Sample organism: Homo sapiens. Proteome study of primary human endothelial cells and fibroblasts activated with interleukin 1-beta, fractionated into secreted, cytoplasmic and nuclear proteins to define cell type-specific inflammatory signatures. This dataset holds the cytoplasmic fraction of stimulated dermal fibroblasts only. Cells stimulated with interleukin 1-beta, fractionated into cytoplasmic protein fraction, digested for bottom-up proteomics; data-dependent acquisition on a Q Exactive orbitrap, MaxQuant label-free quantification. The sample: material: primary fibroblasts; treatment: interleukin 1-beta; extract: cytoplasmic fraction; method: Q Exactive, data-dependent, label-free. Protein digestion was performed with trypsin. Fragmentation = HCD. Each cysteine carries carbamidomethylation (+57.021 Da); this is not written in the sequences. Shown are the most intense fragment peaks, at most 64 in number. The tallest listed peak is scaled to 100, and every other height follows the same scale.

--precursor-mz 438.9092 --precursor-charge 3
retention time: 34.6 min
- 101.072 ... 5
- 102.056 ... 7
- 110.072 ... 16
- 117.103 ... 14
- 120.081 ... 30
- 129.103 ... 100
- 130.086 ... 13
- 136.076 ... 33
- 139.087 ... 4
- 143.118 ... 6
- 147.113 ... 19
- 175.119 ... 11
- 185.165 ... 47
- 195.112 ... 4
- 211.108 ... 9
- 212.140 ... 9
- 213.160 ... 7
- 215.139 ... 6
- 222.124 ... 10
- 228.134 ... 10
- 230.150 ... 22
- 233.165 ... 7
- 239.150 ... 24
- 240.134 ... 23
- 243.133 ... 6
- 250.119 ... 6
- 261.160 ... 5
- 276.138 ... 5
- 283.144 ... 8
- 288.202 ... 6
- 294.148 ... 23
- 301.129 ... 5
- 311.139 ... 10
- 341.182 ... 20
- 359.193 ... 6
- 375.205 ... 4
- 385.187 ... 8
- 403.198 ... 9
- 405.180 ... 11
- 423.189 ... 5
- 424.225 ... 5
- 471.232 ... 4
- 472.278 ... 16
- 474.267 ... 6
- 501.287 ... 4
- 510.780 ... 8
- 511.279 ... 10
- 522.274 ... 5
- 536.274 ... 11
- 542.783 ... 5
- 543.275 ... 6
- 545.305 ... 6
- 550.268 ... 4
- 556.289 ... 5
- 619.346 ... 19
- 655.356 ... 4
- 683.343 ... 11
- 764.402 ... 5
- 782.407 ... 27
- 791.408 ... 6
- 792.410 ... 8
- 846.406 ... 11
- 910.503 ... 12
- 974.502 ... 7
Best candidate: IVQKYFLEM(ox)K
P(correct): 99%
Modified residues: oxidation on M9 | Molecular formula: C62H99N13O16S | Calculated monoisotopic mass: 1313.7053 Da | Precursor mass error: +0.3 ppm | Explained intensity: 60% | Protein match: Unconventional myosin-Ib (MYO1B, O43795) | Residues: 877-886
Peak assignments:
* 129.10 = y1-H2O
* 185.17 = a2
* 136.08 = imm. Y
* 120.08 = imm. F
* 782.41 = y6-CH4SO
* 294.15 = y2
* 230.15 = y2-CH4SO
* 147.11 = y1
* 619.35 = y5-CH4SO
* 472.28 = y4-CH4SO
* 130.09 = y1-NH3
* 910.50 = y7-CH4SO
* 536.27 = y4
* 846.41 = y6
* 405.18 = y3-H2O
* 683.34 = y5
* 213.16 = b2
* 102.06 = imm. E
* 974.50 = y7
* 359.19 = y3-CH4SO
* 543.28 = y8-NH3 2+
* 276.14 = y2-H2O
* 424.23 = internal-YFL
* 101.07 = imm. Q
* 542.78 = y8-H2O 2+
* 423.19 = y3